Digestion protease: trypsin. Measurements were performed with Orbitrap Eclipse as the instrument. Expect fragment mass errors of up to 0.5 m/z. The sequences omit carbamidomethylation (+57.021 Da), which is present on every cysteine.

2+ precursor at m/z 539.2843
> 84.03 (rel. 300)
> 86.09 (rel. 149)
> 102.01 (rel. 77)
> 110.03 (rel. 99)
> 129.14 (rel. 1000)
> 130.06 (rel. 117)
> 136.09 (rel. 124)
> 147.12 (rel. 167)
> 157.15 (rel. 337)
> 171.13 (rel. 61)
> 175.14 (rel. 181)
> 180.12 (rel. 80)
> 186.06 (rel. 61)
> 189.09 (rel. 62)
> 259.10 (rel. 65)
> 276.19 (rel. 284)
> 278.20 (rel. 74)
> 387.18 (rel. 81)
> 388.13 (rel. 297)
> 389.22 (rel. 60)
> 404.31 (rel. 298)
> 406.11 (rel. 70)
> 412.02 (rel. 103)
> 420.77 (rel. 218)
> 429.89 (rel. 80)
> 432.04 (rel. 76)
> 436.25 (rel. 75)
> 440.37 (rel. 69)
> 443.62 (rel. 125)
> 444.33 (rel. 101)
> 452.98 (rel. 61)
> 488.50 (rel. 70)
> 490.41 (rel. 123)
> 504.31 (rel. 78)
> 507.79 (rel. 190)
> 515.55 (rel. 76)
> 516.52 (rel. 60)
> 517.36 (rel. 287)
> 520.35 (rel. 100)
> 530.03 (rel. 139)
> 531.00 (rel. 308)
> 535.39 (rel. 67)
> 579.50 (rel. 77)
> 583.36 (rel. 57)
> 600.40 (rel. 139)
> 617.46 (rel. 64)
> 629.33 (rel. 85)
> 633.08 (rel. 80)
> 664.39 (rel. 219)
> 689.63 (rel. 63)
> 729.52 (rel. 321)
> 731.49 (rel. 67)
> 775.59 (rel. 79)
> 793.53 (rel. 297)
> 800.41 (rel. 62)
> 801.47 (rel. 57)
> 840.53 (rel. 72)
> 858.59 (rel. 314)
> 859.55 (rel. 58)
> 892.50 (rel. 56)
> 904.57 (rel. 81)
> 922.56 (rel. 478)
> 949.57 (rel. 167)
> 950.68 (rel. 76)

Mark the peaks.
mz,ion
129.14,y1-H2O
729.52,b7
517.36,y5-H2O
949.57,y9
147.12,y1
86.09,imm(L/I)
950.68,y9 iso1
436.25,y4
278.20,y2
535.39,y5
800.41,b8
186.06,b2
892.50,y8

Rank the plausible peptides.
- KGEDIVSAMK, very high, 99%

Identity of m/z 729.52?
For m/z 729.52, the assignment is b7: the first 7 residues (KGEDIVS), charge 1+.